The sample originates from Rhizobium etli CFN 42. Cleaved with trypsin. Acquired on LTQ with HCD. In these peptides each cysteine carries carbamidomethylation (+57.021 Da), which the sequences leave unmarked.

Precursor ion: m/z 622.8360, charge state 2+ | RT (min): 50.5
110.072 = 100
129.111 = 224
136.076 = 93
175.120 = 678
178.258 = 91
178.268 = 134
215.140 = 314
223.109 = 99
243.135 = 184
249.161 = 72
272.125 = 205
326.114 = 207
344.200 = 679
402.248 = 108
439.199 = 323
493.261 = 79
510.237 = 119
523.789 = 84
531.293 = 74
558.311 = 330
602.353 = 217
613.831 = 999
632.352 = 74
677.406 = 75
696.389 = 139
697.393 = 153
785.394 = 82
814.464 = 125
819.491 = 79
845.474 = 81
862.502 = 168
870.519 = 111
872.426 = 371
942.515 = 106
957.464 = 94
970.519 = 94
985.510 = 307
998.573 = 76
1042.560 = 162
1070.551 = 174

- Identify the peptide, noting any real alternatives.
  EILSDRENIR
Posterior probability: 99%
Other contenders: n/a

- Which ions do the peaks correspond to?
  - y1, 175.120
- a2, 215.140
- b2, 243.135
- y5 2+, 344.200
- y3, 402.248
- y8-NH3 2+, 493.261
- y4, 531.293
- y9 2+, 558.311
- prec-H2O 2+, 613.831
- y6-NH3, 785.394
- y7-NH3, 872.426
- b8, 957.464
- y8-NH3, 985.510
- a9, 1042.560
- b9, 1070.551

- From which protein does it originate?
  Probable outer membrane protein (RHE_CH03512, Q2K4G8), residues 205 to 214.

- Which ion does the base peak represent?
  Identity of m/z 613.831: prec-H2O 2+ - the whole peptide after loss of water.